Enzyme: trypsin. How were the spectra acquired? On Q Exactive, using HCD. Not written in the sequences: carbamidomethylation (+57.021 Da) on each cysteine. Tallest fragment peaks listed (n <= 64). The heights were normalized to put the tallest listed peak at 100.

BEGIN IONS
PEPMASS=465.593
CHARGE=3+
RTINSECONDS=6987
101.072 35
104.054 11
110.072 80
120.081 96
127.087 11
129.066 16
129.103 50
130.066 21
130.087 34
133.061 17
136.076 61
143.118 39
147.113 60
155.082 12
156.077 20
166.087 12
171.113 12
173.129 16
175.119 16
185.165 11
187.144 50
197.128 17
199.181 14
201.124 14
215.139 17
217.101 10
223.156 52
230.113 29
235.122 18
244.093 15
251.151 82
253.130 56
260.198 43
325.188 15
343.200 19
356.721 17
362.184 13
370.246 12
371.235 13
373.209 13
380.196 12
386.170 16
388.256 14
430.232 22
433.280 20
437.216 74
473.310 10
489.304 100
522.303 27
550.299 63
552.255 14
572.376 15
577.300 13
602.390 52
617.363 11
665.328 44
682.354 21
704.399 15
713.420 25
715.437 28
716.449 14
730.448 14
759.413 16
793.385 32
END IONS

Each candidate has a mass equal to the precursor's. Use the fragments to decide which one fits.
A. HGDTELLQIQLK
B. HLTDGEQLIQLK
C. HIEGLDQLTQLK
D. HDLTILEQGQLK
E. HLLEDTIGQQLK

HIEGLDQLTQLK, option C. A count of matched b and y ions gives 3 for A, 4 for B, 12 for C, 3 for D and 4 for E.

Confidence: confident
Explained peaks: Q immonium 101.072, H immonium 110.072, y1-H2O 129.103, y1-NH3 130.087, internal GL-CO 143.118, y1 147.113, internal GL 171.113, internal LT-CO 187.144, internal LT-H2O 197.128, internal LT 215.139, a2 223.156, internal TQ 230.113, internal DQ 244.093, b2 251.151, y2 260.198, internal QLT-H2O 325.188, internal QLT 343.200, y6-H2O++ 356.721, b3-H2O 362.184, y3-H2O 370.246, b3 380.196, y3 388.256, b4 437.216, y4 489.304, a5 522.303, b5 550.299, y5 602.390, b6 665.328, y6-NH3 713.420, y6 730.448, b7 793.385